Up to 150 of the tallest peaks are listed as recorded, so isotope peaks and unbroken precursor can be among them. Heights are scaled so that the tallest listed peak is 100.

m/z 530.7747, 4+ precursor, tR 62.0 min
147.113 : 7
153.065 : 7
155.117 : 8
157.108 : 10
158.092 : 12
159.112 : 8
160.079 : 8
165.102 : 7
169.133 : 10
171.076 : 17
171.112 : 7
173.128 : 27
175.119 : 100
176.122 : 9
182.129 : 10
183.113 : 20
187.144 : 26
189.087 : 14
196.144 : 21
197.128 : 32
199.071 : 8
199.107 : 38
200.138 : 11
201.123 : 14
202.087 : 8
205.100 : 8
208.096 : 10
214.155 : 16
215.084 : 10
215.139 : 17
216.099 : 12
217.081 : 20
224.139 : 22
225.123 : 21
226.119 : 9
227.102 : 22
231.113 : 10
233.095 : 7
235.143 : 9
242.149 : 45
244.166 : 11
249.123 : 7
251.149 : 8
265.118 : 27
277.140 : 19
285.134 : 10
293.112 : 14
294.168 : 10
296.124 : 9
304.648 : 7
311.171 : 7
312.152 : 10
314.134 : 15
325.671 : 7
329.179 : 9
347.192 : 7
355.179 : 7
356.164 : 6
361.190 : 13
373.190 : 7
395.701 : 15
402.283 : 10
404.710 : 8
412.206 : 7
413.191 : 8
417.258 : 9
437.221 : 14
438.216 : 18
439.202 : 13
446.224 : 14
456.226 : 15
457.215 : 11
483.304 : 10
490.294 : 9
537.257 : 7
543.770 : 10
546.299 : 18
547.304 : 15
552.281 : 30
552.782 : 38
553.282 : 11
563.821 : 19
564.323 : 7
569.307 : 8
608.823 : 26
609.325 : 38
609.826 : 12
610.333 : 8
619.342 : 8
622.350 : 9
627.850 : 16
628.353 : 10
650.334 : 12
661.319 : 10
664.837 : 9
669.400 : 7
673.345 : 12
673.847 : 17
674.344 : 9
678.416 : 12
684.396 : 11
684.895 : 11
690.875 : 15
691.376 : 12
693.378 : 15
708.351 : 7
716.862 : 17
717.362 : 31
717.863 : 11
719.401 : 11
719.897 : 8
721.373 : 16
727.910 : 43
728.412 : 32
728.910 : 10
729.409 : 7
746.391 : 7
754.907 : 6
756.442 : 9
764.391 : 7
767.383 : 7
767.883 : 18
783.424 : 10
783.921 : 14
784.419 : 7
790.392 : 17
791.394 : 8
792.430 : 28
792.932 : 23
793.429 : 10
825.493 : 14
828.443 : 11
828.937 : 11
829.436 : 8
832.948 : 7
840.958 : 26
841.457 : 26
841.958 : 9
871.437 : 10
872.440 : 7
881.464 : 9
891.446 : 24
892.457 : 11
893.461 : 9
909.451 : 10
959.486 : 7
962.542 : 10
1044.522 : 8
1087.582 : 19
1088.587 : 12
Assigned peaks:
157.108	y1-H2O
158.092	y1-NH3
175.119	y1
176.122	y1 iso1
214.155	a2
224.139	b2-H2O
225.123	b2-NH3
242.149	b2
311.171	LSQ-H2O internal
329.179	LSQ internal
355.179	b3-H2O
356.164	b3-NH3
373.190	b3
417.258	y3
456.226	b4-H2O
457.215	b4-NH3
543.770	y9-NH3++
546.299	y4
552.281	y9++
552.782	y9++ iso1
553.282	y9++ iso2
569.307	b5-H2O
608.823	y10++
609.325	y10++ iso1
609.826	y10++ iso2
610.333	y10++ iso3
664.837	y11-NH3++
673.345	y11++
673.847	y11++ iso1
674.344	y11++ iso2
708.351	y12-NH3++
716.862	y12++
721.373	b13-H2O++
767.383	y13++
871.437	y7-NH3
872.440	y7-NH3 iso1
Possible peptides:
- QLMTLTSELSQARDENKR (very strong, 99%)
Mods: none | Molecular formula: C86H150N28O32S | Mass error: +0.2 ppm | Protein match: Ezrin (EZR, F7BPT4) | Location: 608-625 | Protein's organism: Equus caballus | Neutral mass: 2119.070 Da

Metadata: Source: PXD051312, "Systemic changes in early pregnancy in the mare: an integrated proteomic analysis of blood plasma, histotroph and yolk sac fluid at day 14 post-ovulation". Source organism: Equus caballus. Peptides were generated by digestion with trypsin. The fragments were produced by HCD.